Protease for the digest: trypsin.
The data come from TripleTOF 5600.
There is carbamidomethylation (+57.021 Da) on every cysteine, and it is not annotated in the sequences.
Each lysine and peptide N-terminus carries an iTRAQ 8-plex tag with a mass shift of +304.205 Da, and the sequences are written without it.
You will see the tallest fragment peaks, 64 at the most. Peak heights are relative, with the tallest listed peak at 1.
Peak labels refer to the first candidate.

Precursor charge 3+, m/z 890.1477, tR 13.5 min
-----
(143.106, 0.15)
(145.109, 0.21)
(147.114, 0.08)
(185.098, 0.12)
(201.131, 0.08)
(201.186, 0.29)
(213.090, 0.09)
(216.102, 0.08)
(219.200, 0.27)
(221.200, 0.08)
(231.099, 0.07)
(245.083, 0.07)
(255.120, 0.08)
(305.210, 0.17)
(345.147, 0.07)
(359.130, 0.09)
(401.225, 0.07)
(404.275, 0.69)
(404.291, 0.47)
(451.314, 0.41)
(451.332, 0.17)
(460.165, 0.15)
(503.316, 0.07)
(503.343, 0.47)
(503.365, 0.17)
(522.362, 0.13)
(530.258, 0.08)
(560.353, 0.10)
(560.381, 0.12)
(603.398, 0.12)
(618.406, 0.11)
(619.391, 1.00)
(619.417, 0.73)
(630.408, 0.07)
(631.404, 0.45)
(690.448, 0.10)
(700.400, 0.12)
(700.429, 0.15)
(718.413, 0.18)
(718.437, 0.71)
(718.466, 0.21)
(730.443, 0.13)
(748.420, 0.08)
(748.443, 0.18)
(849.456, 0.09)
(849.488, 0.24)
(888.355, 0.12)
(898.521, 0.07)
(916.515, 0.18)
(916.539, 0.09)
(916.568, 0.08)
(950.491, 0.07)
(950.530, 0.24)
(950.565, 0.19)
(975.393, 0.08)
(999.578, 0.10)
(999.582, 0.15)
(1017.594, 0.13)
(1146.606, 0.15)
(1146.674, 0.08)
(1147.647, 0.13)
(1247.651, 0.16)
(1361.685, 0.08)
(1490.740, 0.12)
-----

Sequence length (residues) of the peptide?
The peptide has 20 residues.

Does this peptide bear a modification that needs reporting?
No.

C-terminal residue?
Lysine (K).

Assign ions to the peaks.
451.31 (y1), 522.36 (y2), 619.42 (y3), 748.44 (y4), 849.49 (y5), 950.53 (y6), 404.28 (b1), 503.34 (b2), 560.38 (b3), 631.40 (b4), 718.44 (b5), 916.54 (b7), 1017.59 (b8), 1146.61 (b9), 1247.65 (b10), 1361.69 (b11), 1490.74 (b12), 730.44 (y4-H2O), 700.43 (b5-H2O), 898.52 (b7-H2O), 999.58 (b8-H2O), 460.17 (int TNED), 305.21 (cleaved tag)

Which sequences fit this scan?
  VVGASPTTETNEDITTEPAK - almost certain, 99%